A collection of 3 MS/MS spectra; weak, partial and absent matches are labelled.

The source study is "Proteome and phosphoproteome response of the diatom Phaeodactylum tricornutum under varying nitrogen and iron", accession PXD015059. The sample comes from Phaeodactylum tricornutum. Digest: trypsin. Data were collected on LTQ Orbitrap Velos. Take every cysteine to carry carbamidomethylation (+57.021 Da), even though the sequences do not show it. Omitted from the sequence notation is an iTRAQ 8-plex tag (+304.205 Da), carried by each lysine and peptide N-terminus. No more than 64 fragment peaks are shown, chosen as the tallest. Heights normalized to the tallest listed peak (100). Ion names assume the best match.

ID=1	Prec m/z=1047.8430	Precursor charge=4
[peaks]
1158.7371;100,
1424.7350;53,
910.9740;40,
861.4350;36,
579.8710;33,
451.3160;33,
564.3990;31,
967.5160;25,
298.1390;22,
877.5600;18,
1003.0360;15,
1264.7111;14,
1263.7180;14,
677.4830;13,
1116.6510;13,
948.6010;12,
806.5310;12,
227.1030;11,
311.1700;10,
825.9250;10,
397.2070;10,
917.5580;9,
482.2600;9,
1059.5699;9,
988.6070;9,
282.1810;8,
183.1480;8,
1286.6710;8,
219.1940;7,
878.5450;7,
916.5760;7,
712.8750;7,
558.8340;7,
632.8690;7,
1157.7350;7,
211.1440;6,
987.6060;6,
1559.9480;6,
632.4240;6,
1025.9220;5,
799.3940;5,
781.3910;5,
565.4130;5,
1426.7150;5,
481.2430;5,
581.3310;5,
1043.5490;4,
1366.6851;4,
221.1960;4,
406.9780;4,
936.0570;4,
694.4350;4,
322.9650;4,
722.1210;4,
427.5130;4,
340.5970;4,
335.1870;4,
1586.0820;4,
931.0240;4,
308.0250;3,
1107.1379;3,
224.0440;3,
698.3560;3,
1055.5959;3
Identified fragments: {"451.32": "y1", "564.40": "y2", "677.48": "y3", "806.53": "y4", "877.56": "y5", "948.60": "y6", "1158.74": "y8", "579.87": "y8++", "1559.95": "y12", "632.42": "b3", "917.56": "b6", "988.61": "b7", "1264.71": "b9", "1424.74": "b10", "183.15": "internal-PI-CO", "211.14": "internal-PI", "227.10": "internal-PE", "282.18": "internal-PIA", "298.14": "internal-PEA", "311.17": "internal-NPV", "397.21": "internal-PEAV", "482.26": "internal-PIAAE", "581.33": "internal-PEAVIA"}
Rank 1: TLIQ[+0.9840]GVAEFCPEAVIAIISNPVNSTVPIAAEILK via the M+1 peak
Match probability: 90%
Matched intensity: 58%; Bonds covered: 13 of 33; Taxon: Phaeodactylum tricornutum

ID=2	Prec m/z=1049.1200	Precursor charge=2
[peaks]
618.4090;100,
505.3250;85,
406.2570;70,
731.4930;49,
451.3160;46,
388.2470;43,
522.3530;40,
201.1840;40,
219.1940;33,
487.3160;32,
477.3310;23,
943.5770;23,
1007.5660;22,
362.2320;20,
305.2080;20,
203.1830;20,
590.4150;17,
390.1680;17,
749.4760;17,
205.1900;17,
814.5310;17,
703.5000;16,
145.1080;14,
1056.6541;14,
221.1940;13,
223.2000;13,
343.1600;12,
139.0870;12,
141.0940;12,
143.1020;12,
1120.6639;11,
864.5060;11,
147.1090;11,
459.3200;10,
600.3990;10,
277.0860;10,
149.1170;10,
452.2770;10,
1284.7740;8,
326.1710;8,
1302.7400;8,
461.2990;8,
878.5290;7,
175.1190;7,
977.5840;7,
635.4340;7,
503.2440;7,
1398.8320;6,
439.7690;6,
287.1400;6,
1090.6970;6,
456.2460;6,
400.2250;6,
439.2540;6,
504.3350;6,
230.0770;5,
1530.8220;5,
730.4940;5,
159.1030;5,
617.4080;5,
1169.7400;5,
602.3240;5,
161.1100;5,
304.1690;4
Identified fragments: {"451.32": "y1", "522.35": "y2", "635.43": "y3", "749.48": "y4", "864.51": "y5", "977.58": "y6", "406.26": "b1", "505.33": "b2", "618.41": "b3", "731.49": "b4", "878.53": "b5", "1007.57": "b6", "1120.66": "b7", "487.32": "b2-H2O", "600.40": "b3-H2O", "814.53": "b5-CH4SO", "943.58": "b6-CH4SO", "1056.65": "b7-CH4SO", "1169.74": "b8-CH4SO", "477.33": "a2", "590.42": "a3", "703.50": "a4", "230.08": "internal-N[+0.9840]N", "277.09": "internal-M[+15.9949]E", "343.16": "internal-IN[+0.9840]N", "390.17": "internal-IM[+15.9949]E", "456.25": "internal-LIN[+0.9840]N"}
Rank 1: TVLIM[+15.9949]ELIN[+0.9840]NIAK
Match probability: 98%
Matched intensity: 61%; Bonds covered: 12 of 12; Taxon: Phaeodactylum tricornutum

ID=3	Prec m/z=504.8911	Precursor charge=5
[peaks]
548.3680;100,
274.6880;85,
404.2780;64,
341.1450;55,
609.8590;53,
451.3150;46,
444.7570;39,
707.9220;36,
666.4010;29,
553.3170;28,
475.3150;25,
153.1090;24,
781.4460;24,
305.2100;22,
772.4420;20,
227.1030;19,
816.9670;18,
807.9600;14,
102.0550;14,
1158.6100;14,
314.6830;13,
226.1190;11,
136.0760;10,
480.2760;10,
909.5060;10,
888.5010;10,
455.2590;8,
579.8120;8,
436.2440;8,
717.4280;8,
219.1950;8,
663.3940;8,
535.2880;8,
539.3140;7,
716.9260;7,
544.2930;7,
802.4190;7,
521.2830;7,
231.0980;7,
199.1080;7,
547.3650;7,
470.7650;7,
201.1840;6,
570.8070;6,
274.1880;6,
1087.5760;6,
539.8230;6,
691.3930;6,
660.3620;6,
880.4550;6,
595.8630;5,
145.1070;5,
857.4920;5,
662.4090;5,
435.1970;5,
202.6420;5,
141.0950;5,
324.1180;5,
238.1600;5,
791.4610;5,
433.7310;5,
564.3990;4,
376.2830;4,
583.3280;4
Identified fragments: {"451.32": "y1", "548.37": "y2", "274.69": "y2++", "663.39": "y3", "791.46": "y4", "888.50": "y5", "444.76": "y5++", "480.28": "y6++", "404.28": "b1", "475.32": "b2", "772.44": "b5", "909.51": "b6", "455.26": "b6++", "553.32": "b8++", "609.86": "b9++", "666.40": "b10++", "716.93": "b11++", "781.45": "b12++", "816.97": "b13++", "436.24": "y5-NH3++", "707.92": "b11-H2O++", "807.96": "b13-H2O++", "376.28": "a1", "199.11": "internal-PE-CO", "226.12": "internal-PQ", "227.10": "internal-PE", "231.10": "internal-TE", "341.15": "internal-PQN[+0.9840]", "435.20": "internal-PEAH", "102.06": "imm E", "305.21": "whole tag", "717.43": "b11++ isotope"}
Rank 1: VAPEAHPVLLTEAPQN[+0.9840]PK
Match probability: 70%
Not ruled out: VAPEAHPVLLTEAPQ[+0.9840]NPK (25%)